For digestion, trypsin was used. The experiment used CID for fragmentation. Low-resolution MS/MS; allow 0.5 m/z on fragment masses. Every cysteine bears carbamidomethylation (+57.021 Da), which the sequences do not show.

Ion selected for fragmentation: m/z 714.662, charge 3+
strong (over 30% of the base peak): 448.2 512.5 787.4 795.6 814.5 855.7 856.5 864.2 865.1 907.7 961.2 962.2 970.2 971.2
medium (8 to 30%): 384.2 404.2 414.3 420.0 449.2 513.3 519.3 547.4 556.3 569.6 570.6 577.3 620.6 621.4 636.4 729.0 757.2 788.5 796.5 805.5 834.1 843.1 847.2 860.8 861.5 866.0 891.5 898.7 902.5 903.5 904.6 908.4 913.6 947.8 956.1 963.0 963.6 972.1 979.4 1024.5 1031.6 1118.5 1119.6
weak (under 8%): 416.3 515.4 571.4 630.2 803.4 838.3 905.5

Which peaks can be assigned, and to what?
414.3 -> y4; 515.4 -> y5; 787.4 -> y8; 902.5 -> y9; 1031.6 -> y10; 1118.5 -> y11; 795.6 -> y15++; 864.2 -> y16++; 907.7 -> y17++; 416.3 -> b4; 838.3 -> b7; 420.0 -> b7++; 448.2 -> b8++; 1024.5 -> b9; 556.3 -> b10++; 729.0 -> b13++; 757.2 -> b14++; 814.5 -> b15++; 865.1 -> b16++; 913.6 -> b17++; 970.2 -> b18++; 547.4 -> b10-H2O++; 805.5 -> b15-H2O++; 788.5 -> y8 isotope; 903.5 -> y9 isotope; 1119.6 -> y11 isotope

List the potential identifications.
* AEQSHREGESEDTGNTPIKG: 0.99

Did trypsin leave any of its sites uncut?
Yes, 2: after R6 and K19.